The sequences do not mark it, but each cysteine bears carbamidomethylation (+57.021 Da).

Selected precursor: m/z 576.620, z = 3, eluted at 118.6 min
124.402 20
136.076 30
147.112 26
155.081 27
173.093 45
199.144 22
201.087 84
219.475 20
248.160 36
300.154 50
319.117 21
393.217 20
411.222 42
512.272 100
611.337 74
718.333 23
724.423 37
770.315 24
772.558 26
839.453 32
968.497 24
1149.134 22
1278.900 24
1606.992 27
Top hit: AEVVETMEDLVTYTK
Posterior probability: 99%
Modified residues: none
Formula: C75H122N16O28S
Calculated monoisotopic mass: 1726.8335 Da
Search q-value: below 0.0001
Protein's organism: Homo sapiens
Measured neutral mass: 1726.838 Da
Cleavage: one end was not made by the enzyme
Order not fixed by the main ion series: A1-E2, V4-M7
Ions assigned: 147.112 y1; 248.160 y2; 411.222 y3; 512.272 y4; 611.337 y5; 724.423 y6; 839.453 y7; 968.497 y8; 201.087 b2; 300.154 b3; 173.093 a2; 199.144 internal VV; 136.076 imm Y

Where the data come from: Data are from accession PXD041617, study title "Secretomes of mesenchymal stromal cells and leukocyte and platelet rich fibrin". Source organism: Homo sapiens. The study compares the secreted proteome of human bone marrow mesenchymal stromal cells with that of leukocyte- and platelet-rich fibrin, an established growth-factor therapy, in the context of wound healing and regeneration. Conditioned media from three donors per group were analysed by label-free quantitative proteomics, with an additional pooled sample per group. Recorded for this sample: material: L-PRF conditioned medium; extract: conditioned medium, 3 kDa ultrafiltration. Protein digestion was performed with trypsin. Tandem mass spectra were obtained on LTQ Orbitrap Elite by means of HCD fragmentation.